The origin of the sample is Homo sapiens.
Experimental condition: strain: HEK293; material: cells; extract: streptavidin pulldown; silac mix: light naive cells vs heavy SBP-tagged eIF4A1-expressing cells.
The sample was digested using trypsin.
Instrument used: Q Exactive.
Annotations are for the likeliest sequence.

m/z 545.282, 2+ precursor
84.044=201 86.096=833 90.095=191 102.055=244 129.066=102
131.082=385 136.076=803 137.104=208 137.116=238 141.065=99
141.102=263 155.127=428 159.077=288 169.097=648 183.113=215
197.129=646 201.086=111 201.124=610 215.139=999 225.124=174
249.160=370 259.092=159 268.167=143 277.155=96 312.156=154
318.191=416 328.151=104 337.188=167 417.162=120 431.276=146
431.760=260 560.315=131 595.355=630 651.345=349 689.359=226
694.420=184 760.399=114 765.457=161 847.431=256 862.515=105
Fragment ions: y1 at 155.127; y2 at 318.191; y3 at 431.276; y4 at 560.315; y5 at 689.359; y6 at 760.399; y7 at 847.431; y1-H2O at 137.116; b2-H2O at 225.124; b3-H2O at 312.156; a1 at 102.055; a2 at 215.139; int. SA-CO at 131.082; int. SA-H2O at 141.065; int. SA at 159.077; int. LS-H2O at 183.113; int. AE at 201.086; int. LS at 201.124; int. LY-CO at 249.160; int. EE at 259.092; int. LY at 277.155; int. SAEE at 417.162; E-H2O immonium at 84.044; L/I immonium at 86.096; Y immonium at 136.076
Top hit: ELSAEELYK(+8) (99%)
Modified residues: a heavy SILAC label on K9
Calculated mass: 1088.5481 Da
Explained intensity: 65%
Backbone bonds with an ion: 7 of 8
Protein: Eukaryotic translation initiation factor 4 gamma 3 (EIF4G3, O43432)
Neutral mass: 1088.549 Da